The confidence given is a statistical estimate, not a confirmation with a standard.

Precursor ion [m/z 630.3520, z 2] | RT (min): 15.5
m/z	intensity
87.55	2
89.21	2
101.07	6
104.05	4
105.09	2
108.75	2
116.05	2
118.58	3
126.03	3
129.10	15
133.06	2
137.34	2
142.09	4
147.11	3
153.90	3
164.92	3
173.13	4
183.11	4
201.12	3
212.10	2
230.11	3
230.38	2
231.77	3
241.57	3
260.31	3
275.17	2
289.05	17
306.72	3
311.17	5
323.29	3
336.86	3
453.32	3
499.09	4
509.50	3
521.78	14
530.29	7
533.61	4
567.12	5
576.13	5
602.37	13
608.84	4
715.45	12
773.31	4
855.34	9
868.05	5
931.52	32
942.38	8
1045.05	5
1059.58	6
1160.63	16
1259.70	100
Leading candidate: VTQSEIAQKQK 99%
Mods: none | Molecular formula: C53H94N16O19 | Calculated mass: 1258.6881 Da | Precursor mass error: +1.1 ppm | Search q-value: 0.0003 | Species: Homo sapiens | Observed mass: 1258.689 Da
Explained peaks:
* 1259.70 = p
* 931.52 = y8
* 1160.63 = y10
* 129.10 = y1-18
* 521.78 = y9-17^2
* 602.37 = y5
* 530.29 = y9^2
* 1059.58 = y9
* 101.07 = Imm-Q
* 311.17 = b3-18
* 173.13 = a2
* 183.11 = b2-18
* 201.12 = b2
* 147.11 = y1
* 275.17 = y2

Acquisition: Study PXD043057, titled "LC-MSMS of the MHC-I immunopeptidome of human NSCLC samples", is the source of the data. The sample derives from Homo sapiens. Sample conditions: material: lung tumor tissue; clinical group: non-small cell lung carcinoma; extract: MHC class I immunoprecipitation (W6/32), eluted peptides. Digestion protocol: none (no protease). The spectra were recorded on orbitrap.